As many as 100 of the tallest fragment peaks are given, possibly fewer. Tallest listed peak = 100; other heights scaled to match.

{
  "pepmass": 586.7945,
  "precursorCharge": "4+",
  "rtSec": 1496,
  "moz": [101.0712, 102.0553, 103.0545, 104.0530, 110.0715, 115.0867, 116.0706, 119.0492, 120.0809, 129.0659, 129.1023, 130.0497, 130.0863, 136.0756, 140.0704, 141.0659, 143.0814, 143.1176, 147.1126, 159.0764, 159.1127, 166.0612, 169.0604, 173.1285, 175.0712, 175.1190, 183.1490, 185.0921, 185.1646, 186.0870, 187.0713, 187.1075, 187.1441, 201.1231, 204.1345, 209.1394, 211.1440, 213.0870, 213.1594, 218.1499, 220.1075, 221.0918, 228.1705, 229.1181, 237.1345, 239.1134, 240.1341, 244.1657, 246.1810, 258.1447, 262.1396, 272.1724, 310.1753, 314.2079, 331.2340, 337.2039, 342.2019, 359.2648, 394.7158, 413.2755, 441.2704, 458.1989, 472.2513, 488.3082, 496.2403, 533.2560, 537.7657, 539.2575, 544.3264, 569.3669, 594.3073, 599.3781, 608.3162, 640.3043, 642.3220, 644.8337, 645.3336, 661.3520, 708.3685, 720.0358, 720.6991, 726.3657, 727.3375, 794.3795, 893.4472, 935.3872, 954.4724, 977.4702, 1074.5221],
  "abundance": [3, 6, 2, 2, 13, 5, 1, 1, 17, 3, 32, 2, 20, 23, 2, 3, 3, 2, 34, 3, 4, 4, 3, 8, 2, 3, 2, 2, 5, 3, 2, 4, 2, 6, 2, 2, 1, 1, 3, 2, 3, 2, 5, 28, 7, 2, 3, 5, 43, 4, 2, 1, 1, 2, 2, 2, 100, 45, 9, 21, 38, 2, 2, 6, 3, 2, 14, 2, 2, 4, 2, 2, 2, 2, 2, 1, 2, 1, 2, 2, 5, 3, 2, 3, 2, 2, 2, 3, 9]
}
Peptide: GQPREPQ[+0.9840]VYTLPPSREEMTK
Confidence: toss-up
Alternatives: GQ[+0.9840]PREPQVYTLPPSREEMTK - long shot
The peaks do not settle the modification site.
Peak annotations for the first candidate:
Q immonium	101.0712
E immonium	102.0553
M immonium	104.0530
y(2)-NH3 2+	116.0706
y(1)-H2O	129.1023
y(1)-NH3	130.0863
Y immonium	136.0756
y(1)	147.1126
b(2)-NH3	169.0604
b(2)	186.0870
y(9) 2+	537.7657
y(10) 2+	594.3073
y(11) 2+	644.8337
y(11) 2+ iso1	645.3336
y(12) 2+	726.3657
b(7)	794.3795
b(8)	893.4472
y(8)	977.4702
y(9)	1074.5221

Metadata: The sample is from Homo sapiens. enzyme=trypsin. MS2 fragmentation method: HCD.